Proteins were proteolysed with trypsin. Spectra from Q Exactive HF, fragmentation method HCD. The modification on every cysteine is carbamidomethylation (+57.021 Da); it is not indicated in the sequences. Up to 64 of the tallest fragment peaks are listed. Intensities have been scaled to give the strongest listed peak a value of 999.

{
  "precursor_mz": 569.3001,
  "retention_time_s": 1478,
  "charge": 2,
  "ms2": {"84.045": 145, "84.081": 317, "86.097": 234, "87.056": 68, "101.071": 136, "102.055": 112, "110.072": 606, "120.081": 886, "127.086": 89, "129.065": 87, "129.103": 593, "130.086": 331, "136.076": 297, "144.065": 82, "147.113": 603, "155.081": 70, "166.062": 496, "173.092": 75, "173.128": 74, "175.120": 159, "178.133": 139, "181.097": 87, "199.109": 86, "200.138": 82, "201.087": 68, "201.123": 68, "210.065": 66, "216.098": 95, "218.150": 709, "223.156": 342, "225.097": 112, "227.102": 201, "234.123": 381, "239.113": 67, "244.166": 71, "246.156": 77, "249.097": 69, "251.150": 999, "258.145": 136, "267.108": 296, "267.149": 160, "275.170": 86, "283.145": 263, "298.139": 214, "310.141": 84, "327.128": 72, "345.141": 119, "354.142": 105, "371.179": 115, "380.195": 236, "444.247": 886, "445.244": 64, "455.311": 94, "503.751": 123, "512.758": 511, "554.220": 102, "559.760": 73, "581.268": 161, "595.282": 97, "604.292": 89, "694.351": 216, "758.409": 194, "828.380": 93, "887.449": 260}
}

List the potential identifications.
LHETNVPEAK, 0.99

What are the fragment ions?
* 147.113 = y1
* 218.150 = y2
* 444.247 = y4
* 758.409 = y7
* 887.449 = y8
* 512.758 = y9^2+
* 251.150 = b2
* 380.195 = b3
* 595.282 = b5
* 694.351 = b6
* 129.103 = y1-H2O
* 130.086 = y1-NH3
* 200.138 = y2-H2O
* 201.123 = y2-NH3
* 503.751 = y9-H2O^2+
* 223.156 = a2
* 173.092 = int EA-CO
* 199.109 = int PE-CO
* 201.087 = int EA
* 216.098 = int TN
* 227.102 = int PE
* 239.113 = int HE-CO
* 249.097 = int HE-H2O
* 267.108 = int HE
* 298.139 = int PEA
* 327.128 = int ETN-H2O
* 345.141 = int ETN
* 84.045 = imm. E-H2O
* 84.081 = imm. K-NH3
* 86.097 = imm. L/I
* 87.056 = imm. N
* 102.055 = imm. E
* 110.072 = imm. H

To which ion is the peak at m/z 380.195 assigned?
What appears at m/z 380.195 is b3, namely the first 3 residues (LHE), charge 1+.

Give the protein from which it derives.
Phospholipid/glycerol acyltransferase domain-containing protein (acl-5, Q21812, Caenorhabditis elegans), residues 91 to 100.

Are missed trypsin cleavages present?
It has none.

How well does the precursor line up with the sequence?
Calculated m/z 569.2986 implies an error of +2.7 ppm.